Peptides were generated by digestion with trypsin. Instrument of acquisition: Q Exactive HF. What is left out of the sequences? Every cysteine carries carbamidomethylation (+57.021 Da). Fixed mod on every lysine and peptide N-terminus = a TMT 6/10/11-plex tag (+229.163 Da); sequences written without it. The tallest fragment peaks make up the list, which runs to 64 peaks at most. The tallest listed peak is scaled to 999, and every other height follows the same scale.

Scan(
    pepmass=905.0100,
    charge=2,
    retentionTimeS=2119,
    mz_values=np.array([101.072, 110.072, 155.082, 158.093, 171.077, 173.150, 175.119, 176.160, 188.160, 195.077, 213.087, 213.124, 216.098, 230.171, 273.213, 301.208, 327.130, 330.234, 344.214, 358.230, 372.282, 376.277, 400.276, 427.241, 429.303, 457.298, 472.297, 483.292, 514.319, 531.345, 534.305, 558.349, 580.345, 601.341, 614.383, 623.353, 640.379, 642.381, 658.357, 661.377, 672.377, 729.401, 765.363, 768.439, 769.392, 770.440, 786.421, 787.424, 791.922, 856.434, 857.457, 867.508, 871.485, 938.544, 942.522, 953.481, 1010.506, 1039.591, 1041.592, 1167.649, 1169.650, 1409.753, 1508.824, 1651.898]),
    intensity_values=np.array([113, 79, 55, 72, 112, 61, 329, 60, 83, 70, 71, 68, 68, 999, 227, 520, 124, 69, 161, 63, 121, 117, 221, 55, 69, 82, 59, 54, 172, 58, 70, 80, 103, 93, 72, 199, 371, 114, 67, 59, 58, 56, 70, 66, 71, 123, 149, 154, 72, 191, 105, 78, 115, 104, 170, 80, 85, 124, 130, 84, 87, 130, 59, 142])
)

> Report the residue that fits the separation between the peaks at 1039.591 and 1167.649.
It works out to 128.058, which fits glutamine (Q) (residue mass 128.059).

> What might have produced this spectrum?
AVNQQTAVQPPATVR
Reliability: 0.90

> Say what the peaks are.
230.17  intact tag
301.21  b1
640.38  y6
175.12  y1
273.21  a1
400.28  b2
623.35  y6-NH3
514.32  b3
942.52  b7
1041.59  b8
1409.75  y13
1039.59  y10
770.44  b5
372.28  a2
871.49  b6
642.38  b4
101.07  immonium Q
938.54  y9
1169.65  b9
1167.65  y11
867.51  y8
158.09  y1-NH3
614.38  a4
768.44  y7
1508.82  y14

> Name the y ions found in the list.
y1, y6, y7, y8, y9, y10, y11, y13 and y14.